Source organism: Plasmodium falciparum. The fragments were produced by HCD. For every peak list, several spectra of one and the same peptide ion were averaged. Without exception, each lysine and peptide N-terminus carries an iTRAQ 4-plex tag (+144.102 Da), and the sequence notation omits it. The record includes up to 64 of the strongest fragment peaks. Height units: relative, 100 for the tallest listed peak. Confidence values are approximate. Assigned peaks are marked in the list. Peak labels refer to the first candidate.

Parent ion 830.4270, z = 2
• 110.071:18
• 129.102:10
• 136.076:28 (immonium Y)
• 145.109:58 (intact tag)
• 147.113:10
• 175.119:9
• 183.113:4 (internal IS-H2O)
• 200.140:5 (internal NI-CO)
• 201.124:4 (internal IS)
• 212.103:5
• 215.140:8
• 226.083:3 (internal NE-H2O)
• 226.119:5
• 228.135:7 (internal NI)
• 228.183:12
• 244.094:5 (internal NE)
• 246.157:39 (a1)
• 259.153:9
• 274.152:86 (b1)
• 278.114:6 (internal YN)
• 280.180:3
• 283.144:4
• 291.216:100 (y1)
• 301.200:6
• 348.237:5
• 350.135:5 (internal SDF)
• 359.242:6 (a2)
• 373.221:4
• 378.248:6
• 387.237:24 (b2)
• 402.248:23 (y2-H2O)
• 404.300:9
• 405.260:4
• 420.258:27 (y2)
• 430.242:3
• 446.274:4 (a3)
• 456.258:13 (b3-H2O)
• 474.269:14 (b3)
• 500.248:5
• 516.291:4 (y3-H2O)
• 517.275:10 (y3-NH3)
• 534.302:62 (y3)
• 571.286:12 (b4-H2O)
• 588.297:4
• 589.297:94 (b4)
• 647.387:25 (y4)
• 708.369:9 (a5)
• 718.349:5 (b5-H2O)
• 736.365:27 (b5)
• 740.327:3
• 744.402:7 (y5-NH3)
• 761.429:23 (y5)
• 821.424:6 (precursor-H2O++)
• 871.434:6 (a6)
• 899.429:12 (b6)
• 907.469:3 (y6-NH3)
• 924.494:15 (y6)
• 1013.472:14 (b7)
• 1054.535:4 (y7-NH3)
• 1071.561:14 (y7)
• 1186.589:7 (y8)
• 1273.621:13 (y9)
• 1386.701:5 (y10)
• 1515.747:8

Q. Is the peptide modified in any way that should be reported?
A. The answer is no.

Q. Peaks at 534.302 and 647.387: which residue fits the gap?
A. The peaks are 113.085 apart, matching leucine or isoleucine (L/I) with residue mass 113.084.

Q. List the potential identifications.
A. EISDFYNINEK
Confidence in the match: 99%

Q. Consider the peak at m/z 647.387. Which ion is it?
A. m/z 647.387 is assigned as y4, that is, the last 4 residues (INEK), charge 1+.

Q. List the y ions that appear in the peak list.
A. y1, y2, y3, y4, y5, y6, y7, y8, y9 and y10.